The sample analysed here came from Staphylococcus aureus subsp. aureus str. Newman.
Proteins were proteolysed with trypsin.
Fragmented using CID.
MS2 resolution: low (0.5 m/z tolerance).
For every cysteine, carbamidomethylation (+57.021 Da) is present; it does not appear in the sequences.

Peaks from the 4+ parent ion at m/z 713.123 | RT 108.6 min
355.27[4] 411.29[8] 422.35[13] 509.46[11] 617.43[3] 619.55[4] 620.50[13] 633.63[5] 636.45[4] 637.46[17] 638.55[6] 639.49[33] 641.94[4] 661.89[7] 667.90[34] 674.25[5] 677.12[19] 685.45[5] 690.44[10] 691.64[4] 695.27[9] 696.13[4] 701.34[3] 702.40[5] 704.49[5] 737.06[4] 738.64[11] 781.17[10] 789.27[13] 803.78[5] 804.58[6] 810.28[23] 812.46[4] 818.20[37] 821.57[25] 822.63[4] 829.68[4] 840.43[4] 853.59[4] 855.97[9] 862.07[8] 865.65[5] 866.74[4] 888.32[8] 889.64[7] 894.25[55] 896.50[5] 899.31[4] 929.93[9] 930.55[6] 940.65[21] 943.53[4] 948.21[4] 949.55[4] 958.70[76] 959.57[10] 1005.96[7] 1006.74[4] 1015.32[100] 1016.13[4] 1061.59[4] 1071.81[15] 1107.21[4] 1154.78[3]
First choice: SPFGGGVHTPELHADNLEGILAQSPGLK[Label:13C(6)15N(2)] [very high, 99%]
Modifications: a heavy SILAC label on K28; Theoretical neutral mass: 2848.4599 Da; Cleavages seen: 9 of 27; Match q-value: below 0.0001; Neutral mass: 2848.463 Da; Order not fixed by the main ion series: S1-T9, P10-L17, P25-K28
Labelled peaks: y8²⁺ at 411.29; y4 at 422.35; y5 at 509.46; y6-NH3 or b18³⁺ at 620.50; y6 at 637.46; y6+i at 638.55; b19³⁺ at 639.49; b20³⁺ at 677.12; y7-H2O at 690.44; y7-H2O+i at 691.64; b22³⁺ at 738.64; b23³⁺ at 781.17; b24³⁺ at 810.28; y8 at 821.57; y8+i at 822.63; b9 at 840.43; b17²⁺ at 865.65; b18²⁺ at 929.93; b19²⁺ at 958.70; b20²⁺ at 1015.32; b21²⁺ at 1071.81; b22²⁺ at 1107.21